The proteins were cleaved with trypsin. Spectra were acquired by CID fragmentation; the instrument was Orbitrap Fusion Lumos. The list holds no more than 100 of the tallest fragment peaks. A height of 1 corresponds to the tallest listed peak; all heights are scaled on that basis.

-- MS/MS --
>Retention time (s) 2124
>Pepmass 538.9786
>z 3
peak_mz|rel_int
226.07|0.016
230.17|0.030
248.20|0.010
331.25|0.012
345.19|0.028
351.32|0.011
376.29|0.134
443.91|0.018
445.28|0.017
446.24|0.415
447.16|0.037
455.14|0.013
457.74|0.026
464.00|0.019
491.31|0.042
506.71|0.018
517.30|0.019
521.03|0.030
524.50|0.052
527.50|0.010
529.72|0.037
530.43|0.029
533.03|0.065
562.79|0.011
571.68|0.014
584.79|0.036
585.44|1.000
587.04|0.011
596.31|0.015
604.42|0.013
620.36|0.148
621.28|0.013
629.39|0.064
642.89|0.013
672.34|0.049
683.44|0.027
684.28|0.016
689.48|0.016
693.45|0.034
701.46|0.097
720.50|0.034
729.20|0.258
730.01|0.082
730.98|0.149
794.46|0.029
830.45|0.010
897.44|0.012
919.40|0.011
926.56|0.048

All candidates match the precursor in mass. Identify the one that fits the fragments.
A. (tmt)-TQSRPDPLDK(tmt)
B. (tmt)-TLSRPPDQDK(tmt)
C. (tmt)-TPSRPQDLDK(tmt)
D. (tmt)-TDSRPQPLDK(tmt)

Selected: D, (tmt)-TDSRPQPLDK(tmt). Number of matched b and y ions: 4 for A, 2 for B, 2 for C and 7 for D.

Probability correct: 0.99
Peak assignments:
tag ion: 230.17
b4^2+: 345.19
y1: 376.29
b2: 446.24
b6^2+: 457.74
y2: 491.31
b9^2+: 620.36
y9^2+: 642.89
b4-NH3: 672.34
y4-H2O: 683.44
y4: 701.46
b6-NH3: 897.44
y6: 926.56